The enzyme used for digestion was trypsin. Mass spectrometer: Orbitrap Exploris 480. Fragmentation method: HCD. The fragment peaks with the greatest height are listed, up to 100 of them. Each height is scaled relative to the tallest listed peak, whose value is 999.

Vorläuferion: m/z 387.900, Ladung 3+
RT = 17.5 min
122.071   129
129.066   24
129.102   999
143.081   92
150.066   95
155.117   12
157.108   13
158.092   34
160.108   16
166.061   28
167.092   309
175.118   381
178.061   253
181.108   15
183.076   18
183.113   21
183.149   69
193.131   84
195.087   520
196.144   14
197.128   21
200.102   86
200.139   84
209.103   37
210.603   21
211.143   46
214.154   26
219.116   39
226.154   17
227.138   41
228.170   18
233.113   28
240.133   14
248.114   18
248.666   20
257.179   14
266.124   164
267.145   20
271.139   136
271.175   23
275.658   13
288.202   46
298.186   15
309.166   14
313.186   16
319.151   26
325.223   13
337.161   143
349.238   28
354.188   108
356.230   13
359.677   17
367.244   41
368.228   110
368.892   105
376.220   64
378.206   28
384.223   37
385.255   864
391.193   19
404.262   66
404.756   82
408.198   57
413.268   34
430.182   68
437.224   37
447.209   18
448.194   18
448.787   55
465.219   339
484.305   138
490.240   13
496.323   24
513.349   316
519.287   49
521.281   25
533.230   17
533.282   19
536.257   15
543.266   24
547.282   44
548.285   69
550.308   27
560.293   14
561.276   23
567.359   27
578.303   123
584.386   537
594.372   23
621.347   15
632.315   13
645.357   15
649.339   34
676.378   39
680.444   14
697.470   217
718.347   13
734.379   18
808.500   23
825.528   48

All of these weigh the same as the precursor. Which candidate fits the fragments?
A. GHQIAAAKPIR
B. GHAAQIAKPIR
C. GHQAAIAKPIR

Answer: B
Looking at matched b and y ions, we get 11 for A, 20 for B and 15 for C.

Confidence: high
Fragment assignments: 175.118 y1, 288.202 y2, 385.255 y3, 193.131 y3^2, 513.349 y4, 257.179 y4^2, 584.386 y5, 697.470 y6, 349.238 y6^2, 825.528 y7, 413.268 y7^2, 448.787 y8^2, 484.305 y9^2, 368.892 y10^3, 195.087 b2, 266.124 b3, 337.161 b4, 465.219 b5, 233.113 b5^2, 578.303 b6, 649.339 b7, 157.108 y1-H2O, 158.092 y1-NH3, 271.175 y2-NH3, 367.244 y3-H2O, 368.228 y3-NH3, 496.323 y4-NH3, 248.666 y4-NH3^2, 567.359 y5-NH3, 680.444 y6-NH3, 808.500 y7-NH3, 404.756 y7-NH3^2, 248.114 b3-H2O, 319.151 b4-H2O, 447.209 b5-H2O, 448.194 b5-NH3, 560.293 b6-H2O, 561.276 b6-NH3, 632.315 b7-NH3, 167.092 a2, 309.166 a4, 437.224 a5, 550.308 a6, 621.347 a7, 143.081 internal AA, 181.108 internal HA-CO, 183.149 internal PI-CO, 200.102 internal AQ, 200.139 internal AK, 209.103 internal HA, 211.143 internal PI, 226.154 internal KP, 271.139 internal AAQ, 313.186 internal AQI, 384.223 internal AAQI, 408.198 internal HAAQ